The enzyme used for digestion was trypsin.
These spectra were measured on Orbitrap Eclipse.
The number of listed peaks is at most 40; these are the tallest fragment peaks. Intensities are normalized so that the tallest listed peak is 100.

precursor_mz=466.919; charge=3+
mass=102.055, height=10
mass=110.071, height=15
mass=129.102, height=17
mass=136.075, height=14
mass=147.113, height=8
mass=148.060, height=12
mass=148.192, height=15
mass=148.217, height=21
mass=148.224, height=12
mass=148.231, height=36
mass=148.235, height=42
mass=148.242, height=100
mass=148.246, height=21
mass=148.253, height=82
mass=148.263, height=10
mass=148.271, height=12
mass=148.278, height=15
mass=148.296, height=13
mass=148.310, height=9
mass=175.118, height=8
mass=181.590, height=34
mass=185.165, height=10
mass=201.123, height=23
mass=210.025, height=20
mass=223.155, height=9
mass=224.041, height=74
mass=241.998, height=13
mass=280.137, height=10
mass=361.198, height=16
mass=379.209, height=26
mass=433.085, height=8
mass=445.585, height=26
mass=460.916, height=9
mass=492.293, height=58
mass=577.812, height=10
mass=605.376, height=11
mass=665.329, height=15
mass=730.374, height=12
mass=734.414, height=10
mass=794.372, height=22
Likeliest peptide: HIQLLEEM[Oxidation]NKK (prob. 99%)
Chemical formula: C60H103N17O19S
Bond coverage: 5 of 10
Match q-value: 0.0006
Order taken from the database: H1-Q3, E7-K10
Fragment annotation: 102.055 is immonium E; 110.071 is immonium H; 129.102 is y1-H2O; 147.113 is y1; 223.155 is a2; 361.198 is b3-H2O; 379.209 is b3; 445.585 is precursor-CH4SO^3; 460.916 is precursor-H2O^3; 492.293 is b4; 605.376 is b5; 665.329 is y5; 730.374 is y6-CH4SO; 734.414 is b6; 794.372 is y6